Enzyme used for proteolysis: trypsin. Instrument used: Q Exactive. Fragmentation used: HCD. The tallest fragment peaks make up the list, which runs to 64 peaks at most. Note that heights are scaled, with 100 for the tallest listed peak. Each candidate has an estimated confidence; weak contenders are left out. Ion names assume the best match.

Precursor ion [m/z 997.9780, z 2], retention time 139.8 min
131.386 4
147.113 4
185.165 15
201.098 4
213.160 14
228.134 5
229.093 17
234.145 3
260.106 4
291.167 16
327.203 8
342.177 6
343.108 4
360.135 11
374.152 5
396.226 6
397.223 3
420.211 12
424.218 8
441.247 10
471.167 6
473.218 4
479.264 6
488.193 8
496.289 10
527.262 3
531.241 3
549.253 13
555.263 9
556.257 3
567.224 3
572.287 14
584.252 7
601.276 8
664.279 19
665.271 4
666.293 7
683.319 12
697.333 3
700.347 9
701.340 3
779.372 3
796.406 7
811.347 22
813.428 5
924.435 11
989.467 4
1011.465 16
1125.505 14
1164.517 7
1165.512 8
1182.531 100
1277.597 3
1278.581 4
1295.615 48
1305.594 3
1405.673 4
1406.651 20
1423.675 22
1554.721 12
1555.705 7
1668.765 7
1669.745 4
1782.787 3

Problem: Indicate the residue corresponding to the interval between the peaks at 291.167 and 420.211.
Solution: Observed difference: 129.044. Matching residue: glutamate (E). Residue mass: 129.043.

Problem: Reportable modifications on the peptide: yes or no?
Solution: Modifications to report: none.

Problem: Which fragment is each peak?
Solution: 147.113 -> y1, 234.145 -> y2, 291.167 -> y3, 420.211 -> y4, 549.253 -> y5, 664.279 -> y6, 811.347 -> y7, 924.435 -> y8, 1011.465 -> y9, 1125.505 -> y10, 1182.531 -> y11, 1295.615 -> y12, 1423.675 -> y13, 1554.721 -> y14, 1668.765 -> y15, 1782.787 -> y16, 213.160 -> b2, 327.203 -> b3, 441.247 -> b4, 572.287 -> b5, 700.347 -> b6, 813.428 -> b7, 531.241 -> y5-H2O, 1164.517 -> y11-H2O, 1165.512 -> y11-NH3, 1277.597 -> y12-H2O, 1278.581 -> y12-NH3, 1405.673 -> y13-H2O, 1406.651 -> y13-NH3, 424.218 -> b4-NH3, 555.263 -> b5-NH3, 683.319 -> b6-NH3, 796.406 -> b7-NH3, 185.165 -> a2, 989.467 -> prec-NH3^2, 201.098 -> int. NN-CO, 228.134 -> int. LN, 229.093 -> int. NN, 260.106 -> int. MQ, 342.177 -> int. LNN, 360.135 -> int. NNM, 374.152 -> int. NMQ, 473.218 -> int. LNNM, 488.193 -> int. NNMQ

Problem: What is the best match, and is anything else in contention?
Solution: VLNNMQIGNSLFDEEGSK
Assignment confidence: 0.99
Other possibilities: none

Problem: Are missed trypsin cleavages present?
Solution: None.